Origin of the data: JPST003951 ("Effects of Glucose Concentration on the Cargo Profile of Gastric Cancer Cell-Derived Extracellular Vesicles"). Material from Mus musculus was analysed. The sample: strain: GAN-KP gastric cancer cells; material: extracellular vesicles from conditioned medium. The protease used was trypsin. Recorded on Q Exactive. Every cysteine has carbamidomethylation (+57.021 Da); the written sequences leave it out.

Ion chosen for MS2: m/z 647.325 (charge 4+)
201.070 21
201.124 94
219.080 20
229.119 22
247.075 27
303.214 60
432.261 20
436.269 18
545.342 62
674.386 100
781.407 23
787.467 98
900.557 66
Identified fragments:
m/z 674.386: y5
m/z 787.467: y6
m/z 201.124: internal-DI-CO
m/z 900.557: y7
m/z 545.342: y4
m/z 303.214: y2
m/z 247.075: b2
m/z 229.119: internal-DI
m/z 432.261: y3
m/z 219.080: a2
Likeliest peptide: MDIDEDTAEKFYEVLLELEKR, probability 0.90
Mods: none | Elemental formula: C114H180N26O40S | Calculated monoisotopic mass: 2585.2571 Da | Backbone bonds with an ion: 7 of 20 | Taxon: Mus musculus | Observed mass: 2585.271 Da | Order taken from the database: M1-D2, I3-V14, K20-R21